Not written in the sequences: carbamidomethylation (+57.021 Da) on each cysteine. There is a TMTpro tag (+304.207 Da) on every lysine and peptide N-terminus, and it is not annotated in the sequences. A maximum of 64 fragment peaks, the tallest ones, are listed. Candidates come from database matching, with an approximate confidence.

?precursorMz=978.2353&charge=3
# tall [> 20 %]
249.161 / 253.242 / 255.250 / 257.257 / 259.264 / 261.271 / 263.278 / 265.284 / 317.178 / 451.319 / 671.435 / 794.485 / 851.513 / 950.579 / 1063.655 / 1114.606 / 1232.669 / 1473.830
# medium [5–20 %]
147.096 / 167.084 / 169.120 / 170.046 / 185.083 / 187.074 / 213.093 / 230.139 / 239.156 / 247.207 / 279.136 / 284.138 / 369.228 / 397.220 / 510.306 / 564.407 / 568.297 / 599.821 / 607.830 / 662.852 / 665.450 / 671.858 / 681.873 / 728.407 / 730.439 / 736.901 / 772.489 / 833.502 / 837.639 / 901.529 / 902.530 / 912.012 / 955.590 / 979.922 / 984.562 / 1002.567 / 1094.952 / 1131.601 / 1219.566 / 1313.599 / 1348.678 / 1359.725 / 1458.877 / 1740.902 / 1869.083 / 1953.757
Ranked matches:
1) LGPVTETETQLPWILVGETLK: 0.99
Mods: only the fixed ones | Formula: C123[13C]14H224N26[15N]4O39 | Calculated monoisotopic mass: 2931.6818 Da | Mass error: +0.8 ppm | Intensity explained: 32% | Bonds covered: 14 of 20 | Precursor neutral mass: 2931.684 Da | Stretches of unproven order: L1-V4, Q10-L11, P12-I14
Peak labels: y5 at 851.513 | b11 at 1473.830 | b9 at 1232.669 | b4 at 671.435 | y6 at 950.579 | y4 at 794.485 | y1 at 451.319 | y7 at 1063.655 | b5 at 772.489 | y3 at 665.450 | y2 at 564.407 | b7-H2O at 984.562 | b7 at 1002.567 | int(LPWI) at 510.306 | y5-H2O at 833.502 | int(LPW) at 397.220 | y10++ at 730.439 | b8 at 1131.601 | b6 at 901.529

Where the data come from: The sample is from Cricetulus griseus. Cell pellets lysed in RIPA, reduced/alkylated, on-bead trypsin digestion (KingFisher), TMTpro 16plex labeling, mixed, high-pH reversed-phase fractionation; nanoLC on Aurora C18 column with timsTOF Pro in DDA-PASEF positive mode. Proteins were digested with trypsin. Measurements were performed with timsTOF Pro as the instrument.